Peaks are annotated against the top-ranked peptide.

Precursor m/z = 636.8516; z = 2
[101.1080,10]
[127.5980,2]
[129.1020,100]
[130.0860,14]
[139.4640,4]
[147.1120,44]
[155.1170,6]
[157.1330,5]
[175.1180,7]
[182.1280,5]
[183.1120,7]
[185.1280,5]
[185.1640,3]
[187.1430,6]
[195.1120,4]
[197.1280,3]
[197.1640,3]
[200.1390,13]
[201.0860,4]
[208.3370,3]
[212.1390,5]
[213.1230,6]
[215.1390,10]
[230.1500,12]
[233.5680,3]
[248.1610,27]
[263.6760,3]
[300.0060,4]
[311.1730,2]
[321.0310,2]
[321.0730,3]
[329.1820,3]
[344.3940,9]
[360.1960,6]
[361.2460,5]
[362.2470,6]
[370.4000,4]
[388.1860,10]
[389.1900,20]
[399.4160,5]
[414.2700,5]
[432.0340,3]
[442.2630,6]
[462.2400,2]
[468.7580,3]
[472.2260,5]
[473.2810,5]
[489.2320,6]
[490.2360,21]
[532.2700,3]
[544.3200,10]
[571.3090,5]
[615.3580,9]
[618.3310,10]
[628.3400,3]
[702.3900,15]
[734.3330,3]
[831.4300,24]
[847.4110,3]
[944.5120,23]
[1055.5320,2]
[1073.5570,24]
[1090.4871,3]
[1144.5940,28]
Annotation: a1 (101.1080); y1 (175.1180); b2-H2O (182.1280); b2-NH3 (183.1120); b2 (200.1390); b3-H2O (311.1730); b3 (329.1820); y3 (360.1960); a4 (414.2700); b4 (442.2630); y4 (473.2810); y5 (544.3200); b5 (571.3090); y6 (615.3580); parent-NH3++ (628.3400); y7 (702.3900); y8 (831.4300); y9 (944.5120); y10-H2O (1055.5320); y10 (1073.5570); y11 (1144.5940)
Best match: KAELESAALNAR (99%)
Modified residues: none
Formula: C53H93N17O19
Explained intensity: 35%
Bonds covered: 10 of 11
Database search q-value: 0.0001
Protein: Phenylalanine--tRNA ligase alpha subunit (pheS, P67037)
Position in protein: 75-86
Observed mass: 1271.689 Da
Residues the ladder does not order: N10-A11

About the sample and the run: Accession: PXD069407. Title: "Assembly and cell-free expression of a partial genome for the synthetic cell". The sample: material: cell-free expression reaction (PURE system); time: 16 h at 37 °C; extract: tryptic digest. Protease for the digest: trypsin. The mass spectrometer was Q Exactive.